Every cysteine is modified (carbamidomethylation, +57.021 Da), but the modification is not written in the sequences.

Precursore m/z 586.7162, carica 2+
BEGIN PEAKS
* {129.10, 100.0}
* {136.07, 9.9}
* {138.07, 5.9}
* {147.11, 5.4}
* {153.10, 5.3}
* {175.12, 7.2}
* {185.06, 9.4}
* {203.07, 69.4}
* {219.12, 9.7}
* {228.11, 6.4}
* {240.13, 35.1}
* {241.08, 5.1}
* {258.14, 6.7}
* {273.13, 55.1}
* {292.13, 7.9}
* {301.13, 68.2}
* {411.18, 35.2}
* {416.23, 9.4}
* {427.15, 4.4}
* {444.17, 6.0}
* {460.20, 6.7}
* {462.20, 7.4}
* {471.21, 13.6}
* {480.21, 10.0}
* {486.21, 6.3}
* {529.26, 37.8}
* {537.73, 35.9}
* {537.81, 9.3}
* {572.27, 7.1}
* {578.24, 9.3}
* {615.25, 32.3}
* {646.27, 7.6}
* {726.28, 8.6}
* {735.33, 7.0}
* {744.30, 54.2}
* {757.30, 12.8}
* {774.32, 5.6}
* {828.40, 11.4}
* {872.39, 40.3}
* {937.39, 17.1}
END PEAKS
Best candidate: HYQGEEKS[Phospho]D (0.99)
Mods: phosphorylation on S8
Theoretical neutral mass: 1171.4183 Da
Precursor mass error: -0.4 ppm
Intensity explained: 64%
Bond coverage: 5 of 8
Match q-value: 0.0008
From protein: General transcription factor IIF subunit 2 (GTF2F2, P13984)
Position in protein: 241-249
Order not fixed by the main ion series: H1-Y2, Q3-G4, S8-D9
Matched peaks:
b2: 301.13
b4: 486.21
b5: 615.25
b6: 744.30
b7: 872.39
y2-H3PO4: 203.07
y4-H3PO4: 460.20
y6-H3PO4: 646.27
y7-H3PO4: 774.32
y8-H3PO4: 937.39
b3-H2O: 411.18
b6-H2O: 726.28
b8-H3PO4(2+): 471.21
a2: 273.13
p-H3PO4(2+): 537.73
EK-H2O internal: 240.13
EK internal: 258.14
YQ internal: 292.13
imm. Y: 136.07

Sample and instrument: This one is from Homo sapiens. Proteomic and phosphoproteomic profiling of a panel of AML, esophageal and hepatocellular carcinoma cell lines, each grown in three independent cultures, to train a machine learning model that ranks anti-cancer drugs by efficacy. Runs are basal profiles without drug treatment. Sample conditions: material: cancer cell line. Protease: trypsin. The spectra were recorded on Q Exactive Plus.